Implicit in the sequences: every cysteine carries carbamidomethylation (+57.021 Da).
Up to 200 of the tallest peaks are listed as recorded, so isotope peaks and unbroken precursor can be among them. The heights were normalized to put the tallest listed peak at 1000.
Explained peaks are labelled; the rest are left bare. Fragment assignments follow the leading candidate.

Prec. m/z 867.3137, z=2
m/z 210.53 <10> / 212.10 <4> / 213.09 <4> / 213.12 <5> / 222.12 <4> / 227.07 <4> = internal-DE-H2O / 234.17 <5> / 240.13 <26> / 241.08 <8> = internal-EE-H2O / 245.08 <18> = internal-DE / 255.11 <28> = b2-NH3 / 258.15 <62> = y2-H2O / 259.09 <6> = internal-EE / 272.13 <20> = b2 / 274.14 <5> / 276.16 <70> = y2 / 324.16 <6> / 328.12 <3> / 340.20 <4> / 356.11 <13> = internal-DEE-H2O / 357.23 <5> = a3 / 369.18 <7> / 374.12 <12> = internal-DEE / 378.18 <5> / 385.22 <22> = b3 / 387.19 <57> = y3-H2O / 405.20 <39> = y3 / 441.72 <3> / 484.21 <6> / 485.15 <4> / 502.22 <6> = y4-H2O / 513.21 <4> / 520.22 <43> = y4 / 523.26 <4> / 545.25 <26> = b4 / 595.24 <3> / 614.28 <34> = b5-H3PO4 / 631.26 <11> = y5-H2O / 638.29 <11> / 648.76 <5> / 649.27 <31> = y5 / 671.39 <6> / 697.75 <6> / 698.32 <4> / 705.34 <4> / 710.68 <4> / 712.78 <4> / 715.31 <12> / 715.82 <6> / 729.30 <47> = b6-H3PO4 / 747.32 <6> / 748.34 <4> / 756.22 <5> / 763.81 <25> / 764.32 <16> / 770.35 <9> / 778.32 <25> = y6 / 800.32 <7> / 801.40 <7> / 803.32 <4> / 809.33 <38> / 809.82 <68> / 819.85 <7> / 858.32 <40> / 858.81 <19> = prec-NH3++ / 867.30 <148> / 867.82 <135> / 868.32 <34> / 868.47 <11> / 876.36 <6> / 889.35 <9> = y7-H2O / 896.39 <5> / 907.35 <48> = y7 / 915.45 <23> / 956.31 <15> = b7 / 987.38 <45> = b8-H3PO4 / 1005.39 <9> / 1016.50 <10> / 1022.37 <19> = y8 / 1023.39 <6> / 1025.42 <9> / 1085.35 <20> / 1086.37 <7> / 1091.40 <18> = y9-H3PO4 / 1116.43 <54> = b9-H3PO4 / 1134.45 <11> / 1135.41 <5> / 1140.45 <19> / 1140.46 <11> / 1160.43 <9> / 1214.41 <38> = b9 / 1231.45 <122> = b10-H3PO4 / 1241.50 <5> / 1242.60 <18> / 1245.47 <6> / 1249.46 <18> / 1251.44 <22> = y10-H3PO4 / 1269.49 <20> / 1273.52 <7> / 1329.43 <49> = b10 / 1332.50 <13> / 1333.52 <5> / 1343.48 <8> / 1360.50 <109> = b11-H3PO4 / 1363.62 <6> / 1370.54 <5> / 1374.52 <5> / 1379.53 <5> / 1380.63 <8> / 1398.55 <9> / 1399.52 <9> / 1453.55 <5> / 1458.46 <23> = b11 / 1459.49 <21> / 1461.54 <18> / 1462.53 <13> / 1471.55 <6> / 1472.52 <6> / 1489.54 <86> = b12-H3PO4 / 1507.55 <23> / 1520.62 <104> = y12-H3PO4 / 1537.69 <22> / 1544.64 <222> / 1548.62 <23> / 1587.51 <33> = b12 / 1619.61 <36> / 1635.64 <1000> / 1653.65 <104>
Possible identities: {"DRICS[Phospho]DEEEDEEK": "very high"}
Modified residues: phosphorylation on S5; Elemental formula: C63H101N18O35PS; Mass error: -0.4 ppm; Cleavages seen: 11 of 12; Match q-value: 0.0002; Source protein: Ubinuclein-1 (UBN1, Q9NPG3); Protein's organism: Homo sapiens; Residues whose order the peaks leave open: D1-R2

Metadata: Species: Homo sapiens. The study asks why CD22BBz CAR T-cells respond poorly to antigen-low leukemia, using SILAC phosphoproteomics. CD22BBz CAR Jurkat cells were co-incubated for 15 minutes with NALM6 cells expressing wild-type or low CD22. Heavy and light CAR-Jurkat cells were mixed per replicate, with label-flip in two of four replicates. Protease used: trypsin. Instrument for these spectra: Q Exactive HF-X. Processing: isotope clusters collapsed and converted to charge 1; other peaks left as measured.